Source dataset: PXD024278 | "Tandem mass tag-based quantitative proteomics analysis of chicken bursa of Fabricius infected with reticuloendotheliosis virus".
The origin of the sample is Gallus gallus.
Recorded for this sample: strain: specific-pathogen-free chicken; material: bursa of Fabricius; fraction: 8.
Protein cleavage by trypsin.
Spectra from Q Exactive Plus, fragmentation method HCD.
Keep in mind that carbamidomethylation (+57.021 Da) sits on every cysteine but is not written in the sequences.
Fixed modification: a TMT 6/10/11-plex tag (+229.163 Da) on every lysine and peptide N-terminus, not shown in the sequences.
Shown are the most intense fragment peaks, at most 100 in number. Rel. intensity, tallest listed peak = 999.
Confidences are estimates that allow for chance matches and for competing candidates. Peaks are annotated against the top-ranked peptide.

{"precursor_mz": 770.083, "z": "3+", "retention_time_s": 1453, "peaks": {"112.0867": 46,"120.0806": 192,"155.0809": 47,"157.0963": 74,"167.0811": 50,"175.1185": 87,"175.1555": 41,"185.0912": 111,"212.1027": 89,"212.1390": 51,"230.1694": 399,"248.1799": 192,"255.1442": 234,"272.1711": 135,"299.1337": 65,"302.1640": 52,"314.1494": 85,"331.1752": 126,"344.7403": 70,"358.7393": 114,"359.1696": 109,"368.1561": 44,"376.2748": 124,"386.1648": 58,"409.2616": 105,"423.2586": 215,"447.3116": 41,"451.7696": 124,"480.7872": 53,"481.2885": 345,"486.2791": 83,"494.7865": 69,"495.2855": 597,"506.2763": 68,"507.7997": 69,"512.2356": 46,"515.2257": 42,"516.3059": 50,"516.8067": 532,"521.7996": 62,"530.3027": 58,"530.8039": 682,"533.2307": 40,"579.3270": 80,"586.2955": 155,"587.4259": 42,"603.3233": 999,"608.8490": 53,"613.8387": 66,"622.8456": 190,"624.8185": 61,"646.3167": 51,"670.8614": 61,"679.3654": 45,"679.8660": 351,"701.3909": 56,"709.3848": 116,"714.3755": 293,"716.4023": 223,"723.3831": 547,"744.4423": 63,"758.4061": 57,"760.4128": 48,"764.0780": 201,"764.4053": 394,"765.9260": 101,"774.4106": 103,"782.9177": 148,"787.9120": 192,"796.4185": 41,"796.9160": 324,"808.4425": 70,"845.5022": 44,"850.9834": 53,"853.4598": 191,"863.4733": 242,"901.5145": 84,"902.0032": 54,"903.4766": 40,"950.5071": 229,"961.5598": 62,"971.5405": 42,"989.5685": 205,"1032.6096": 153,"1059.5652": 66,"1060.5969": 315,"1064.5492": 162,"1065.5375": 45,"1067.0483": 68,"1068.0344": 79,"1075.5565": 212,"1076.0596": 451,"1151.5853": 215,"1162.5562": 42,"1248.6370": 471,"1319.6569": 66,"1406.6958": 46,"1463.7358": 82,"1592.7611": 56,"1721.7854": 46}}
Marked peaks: 112.0867: R-17 immonium, 120.0806: F immonium, 157.0963: internal PS-28, 167.0811: internal PS-18, 175.1185: y1, 185.0912: internal PS, 230.1694: cleaved tag, 255.1442: y2-17, 272.1711: y2, 299.1337: internal PSN, 302.1640: y5^2, 358.7393: b2^2, 386.1648: internal PSNS, 423.2586: b3^2, 451.7696: b4^2, 486.2791: b5-18^2, 495.2855: b5^2, 506.2763: y4, 521.7996: b6-18^2, 530.8039: b6^2, 533.2307: internal PSNSF, 579.3270: b7^2, 586.2955: y5-17, 587.4259: b1, 603.3233: y5, 613.8387: b8-18^2, 622.8456: b8^2, 624.8185: y11^2, 646.3167: internal PSNSFI, 670.8614: b9-18^2, 679.8660: b9^2, 714.3755: b10-18^2, 716.4023: y6, 723.3831: b10^2, 764.0780: precursor-18^3, 764.4053: precursor-17^3, 787.9120: b11-18^2, 796.9160: b11^2, 845.5022: b3, 853.4598: b12^2, 863.4733: y7, 950.5071: y8, 971.5405: b5-18, 989.5685: b5, 1032.6096: a6, 1060.5969: b6, 1064.5492: y9, 1151.5853: y10, 1248.6370: y11, 1319.6569: y12, 1406.6958: y13, 1463.7358: y14, 1592.7611: y15, 1721.7854: y16
Best match: KEEGSAPSNSFIPSFPR
Assignment confidence: secure
Alternatives: none in contention
Mods: only the fixed ones; Explained intensity: 69%; Bond coverage: 15 of 16; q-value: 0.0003; Order not shown by the fragments: S14-F15